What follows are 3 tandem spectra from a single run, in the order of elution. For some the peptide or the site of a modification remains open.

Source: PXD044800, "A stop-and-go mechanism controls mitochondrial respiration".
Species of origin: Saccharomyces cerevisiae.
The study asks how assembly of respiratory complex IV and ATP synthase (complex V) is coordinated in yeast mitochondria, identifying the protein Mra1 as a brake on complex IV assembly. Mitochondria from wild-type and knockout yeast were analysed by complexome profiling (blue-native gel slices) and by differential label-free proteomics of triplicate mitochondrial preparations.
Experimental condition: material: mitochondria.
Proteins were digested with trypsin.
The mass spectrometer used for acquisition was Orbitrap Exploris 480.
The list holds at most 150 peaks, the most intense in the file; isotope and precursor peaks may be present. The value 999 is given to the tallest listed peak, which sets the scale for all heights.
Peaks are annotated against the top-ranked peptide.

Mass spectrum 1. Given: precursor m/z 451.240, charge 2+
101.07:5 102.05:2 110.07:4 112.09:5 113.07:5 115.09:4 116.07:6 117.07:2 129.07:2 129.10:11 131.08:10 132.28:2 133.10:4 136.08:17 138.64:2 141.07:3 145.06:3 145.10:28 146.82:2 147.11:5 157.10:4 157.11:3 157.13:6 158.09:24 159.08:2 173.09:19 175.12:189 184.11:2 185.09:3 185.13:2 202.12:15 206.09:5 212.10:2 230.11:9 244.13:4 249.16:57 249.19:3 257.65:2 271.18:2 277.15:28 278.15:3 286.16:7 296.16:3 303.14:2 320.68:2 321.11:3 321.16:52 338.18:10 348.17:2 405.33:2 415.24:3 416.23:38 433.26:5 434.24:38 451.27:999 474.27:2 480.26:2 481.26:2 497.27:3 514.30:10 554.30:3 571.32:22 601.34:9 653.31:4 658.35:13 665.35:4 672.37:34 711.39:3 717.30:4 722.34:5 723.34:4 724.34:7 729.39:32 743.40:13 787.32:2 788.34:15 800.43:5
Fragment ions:
175.12 → y1
729.39 → y6
145.10 → a2
158.09 → y1-NH3
571.32 → y4
173.09 → b2
658.35 → y5
131.08 → internal-AS-CO
230.11 → internal-AAS
286.16 → y4²⁺
800.43 → y7
112.09 → imm. R-NH3
244.13 → b3
157.10 → internal-SP-CO
141.07 → internal-AS-H2O
554.30 → y4-NH3
157.11 → y1-H2O
185.09 → internal-SP
159.08 → internal-AS
320.68 → y5-H2O²⁺
474.27 → y3
212.10 → internal-AAS-H2O
Best candidate: TAASPIE[Carbamidomethyl]R
Reliability: low, 55%
Other possibilities: [Carbamidomethyl]-TAASPIER (very low, 15%); something else (very low, 30%)
Neutral mass: 900.465 Da

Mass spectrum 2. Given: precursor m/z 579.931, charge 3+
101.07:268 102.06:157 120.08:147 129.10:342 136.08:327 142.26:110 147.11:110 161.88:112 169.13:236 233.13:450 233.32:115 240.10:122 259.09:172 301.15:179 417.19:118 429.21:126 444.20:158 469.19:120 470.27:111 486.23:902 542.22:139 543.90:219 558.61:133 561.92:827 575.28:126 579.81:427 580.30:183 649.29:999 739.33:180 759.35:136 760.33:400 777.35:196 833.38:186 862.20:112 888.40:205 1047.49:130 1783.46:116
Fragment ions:
649.29 → y6
486.23 → y5
233.13 → a2
760.33 → y7-NH3
129.10 → y1-H2O
136.08 → imm. Y
101.07 → imm. Q
888.40 → y8-NH3
777.35 → y7
833.38 → b7
739.33 → y13²⁺
301.15 → y3
259.09 → internal-EE
102.06 → imm. E
429.21 → y4
575.28 → b5
417.19 → b7²⁺
147.11 → y1
Best candidate: M[Oxidation]LGKEEEQQYGQN[Ammonia-loss]GK
Reliability: moderate, 65%
Other possibilities: M[Oxidation]LGKEEEQQYGQ[Ammonia-loss]NGK (very low, 10%); something else (very low, 25%)
Neutral mass: 1736.771 Da

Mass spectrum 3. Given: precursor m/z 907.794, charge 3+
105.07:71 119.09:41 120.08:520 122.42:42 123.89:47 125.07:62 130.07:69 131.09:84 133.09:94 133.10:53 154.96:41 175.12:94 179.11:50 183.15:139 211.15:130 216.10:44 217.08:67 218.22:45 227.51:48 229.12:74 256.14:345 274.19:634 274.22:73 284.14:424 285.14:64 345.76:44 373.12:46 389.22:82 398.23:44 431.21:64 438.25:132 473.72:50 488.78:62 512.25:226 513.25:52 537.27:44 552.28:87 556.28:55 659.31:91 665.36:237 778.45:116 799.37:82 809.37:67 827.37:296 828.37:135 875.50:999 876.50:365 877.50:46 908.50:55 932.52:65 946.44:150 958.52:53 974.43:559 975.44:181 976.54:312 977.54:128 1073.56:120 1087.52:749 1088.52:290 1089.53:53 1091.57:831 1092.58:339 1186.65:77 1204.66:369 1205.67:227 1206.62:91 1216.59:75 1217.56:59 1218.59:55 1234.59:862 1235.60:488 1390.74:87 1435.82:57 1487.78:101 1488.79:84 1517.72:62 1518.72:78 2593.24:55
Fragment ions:
875.50 → y7
1234.59 → b10
1091.57 → y9
1087.52 → b9
274.19 → y2
974.43 → b8
120.08 → imm. F
1235.60 → b10 iso1
284.14 → internal-PW
1204.66 → y10
876.50 → y7 iso1
256.14 → internal-PW-CO
1092.58 → y9 iso1
976.54 → y8
827.37 → b7
1088.52 → b9 iso1
665.36 → y5
1205.67 → y10 iso1
975.44 → b8 iso1
946.44 → a8
183.15 → internal-PI-CO
828.37 → b7 iso1
438.25 → y7²⁺
211.15 → internal-PI
977.54 → y8 iso1
1073.56 → y9-H2O
778.45 → y6
1487.78 → y12
175.12 → y1
552.28 → y4
1390.74 → y11
1488.79 → y12 iso1
389.22 → y3
799.37 → a7
1518.72 → b12 iso1
1186.65 → y10-H2O
1216.59 → b10-H2O
229.12 → internal-LD
809.37 → b7-H2O
217.08 → internal-DT
431.21 → internal-FPW
1517.72 → b12
488.78 → y8²⁺
1217.56 → b10-NH3
958.52 → y8-H2O
1089.53 → b9 iso2
877.50 → y7 iso2
Best candidate: [Formyl]-IFNEGTHFIFPWLDTPIIYDVR
Reliability: high, 85%
Other possibilities: something else (very low, 15%)
Modifications: formylation on the N-terminus
Elemental formula: C132H185N29O34
Calculated mass: 2720.3639 Da
Source protein: Prohibitin-2 (PHB2, P50085)
Location: 80-101
Neutral mass: 2720.360 Da
Residues the ladder does not order: I1-H7